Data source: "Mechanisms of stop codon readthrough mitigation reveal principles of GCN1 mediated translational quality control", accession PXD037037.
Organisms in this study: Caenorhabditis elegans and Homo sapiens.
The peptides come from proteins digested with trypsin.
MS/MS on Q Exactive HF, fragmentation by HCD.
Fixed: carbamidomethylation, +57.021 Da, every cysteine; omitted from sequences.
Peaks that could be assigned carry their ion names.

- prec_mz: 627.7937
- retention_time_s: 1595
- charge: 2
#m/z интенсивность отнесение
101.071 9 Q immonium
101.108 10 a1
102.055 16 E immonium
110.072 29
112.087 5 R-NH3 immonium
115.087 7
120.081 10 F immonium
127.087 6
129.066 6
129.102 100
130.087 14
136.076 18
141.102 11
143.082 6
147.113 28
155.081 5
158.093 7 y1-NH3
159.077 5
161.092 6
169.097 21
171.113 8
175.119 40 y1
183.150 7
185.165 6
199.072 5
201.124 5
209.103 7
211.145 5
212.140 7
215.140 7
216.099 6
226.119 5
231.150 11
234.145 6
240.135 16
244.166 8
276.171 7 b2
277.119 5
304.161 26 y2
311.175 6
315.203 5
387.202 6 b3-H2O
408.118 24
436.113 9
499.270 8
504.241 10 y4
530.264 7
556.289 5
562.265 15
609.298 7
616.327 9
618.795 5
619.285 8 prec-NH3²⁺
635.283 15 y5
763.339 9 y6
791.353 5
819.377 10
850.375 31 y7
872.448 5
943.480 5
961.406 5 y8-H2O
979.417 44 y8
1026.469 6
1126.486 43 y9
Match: KFESQMAEER
Posterior probability: 0.99
Modified residues: none
Chemical formula: C52H83N15O19S
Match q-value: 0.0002
Observed mass: 1253.573 Da
Order not fixed by the main ion series: A7-E8